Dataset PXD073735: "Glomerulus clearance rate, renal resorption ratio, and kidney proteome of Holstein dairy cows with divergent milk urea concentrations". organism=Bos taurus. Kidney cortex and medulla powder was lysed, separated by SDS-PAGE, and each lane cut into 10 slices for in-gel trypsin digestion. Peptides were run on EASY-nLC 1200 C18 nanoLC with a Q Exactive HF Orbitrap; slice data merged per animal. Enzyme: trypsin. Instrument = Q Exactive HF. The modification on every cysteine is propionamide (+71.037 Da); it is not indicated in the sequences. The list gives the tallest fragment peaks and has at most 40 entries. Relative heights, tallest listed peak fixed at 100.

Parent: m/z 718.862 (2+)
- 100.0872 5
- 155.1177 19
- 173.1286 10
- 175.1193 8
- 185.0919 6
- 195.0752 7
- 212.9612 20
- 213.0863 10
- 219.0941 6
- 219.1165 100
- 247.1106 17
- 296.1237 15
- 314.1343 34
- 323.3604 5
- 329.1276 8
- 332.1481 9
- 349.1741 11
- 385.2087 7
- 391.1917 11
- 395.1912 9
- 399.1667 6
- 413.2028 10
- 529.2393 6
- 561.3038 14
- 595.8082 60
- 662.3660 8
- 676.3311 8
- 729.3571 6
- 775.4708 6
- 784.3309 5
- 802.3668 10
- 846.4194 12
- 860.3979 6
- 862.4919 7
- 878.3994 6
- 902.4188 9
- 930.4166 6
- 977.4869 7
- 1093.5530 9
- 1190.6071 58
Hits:
* M(ox)VPGCSITVISDK (99%)
Modified residues: oxidation on M1 | Chemical formula: C60H105N15O21S2 | Monoisotopic mass: 1435.7051 Da | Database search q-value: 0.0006 | Protein: D-aspartate oxidase (DDO, P31228) | Protein's organism: Bos taurus | Neutral mass: 1435.709 Da | Residues the ladder does not order: M1-V2, G4-C5, T8-I10, S11-K13
Fragment annotation: [(349.1741, "y3"), (662.3660, "y6"), (775.4708, "y7"), (862.4919, "y8"), (1093.5530, "y10"), (1190.6071, "y11"), (595.8082, "y11++"), (247.1106, "b2"), (332.1481, "y3-NH3"), (219.1165, "a2"), (329.1276, "int PGC")]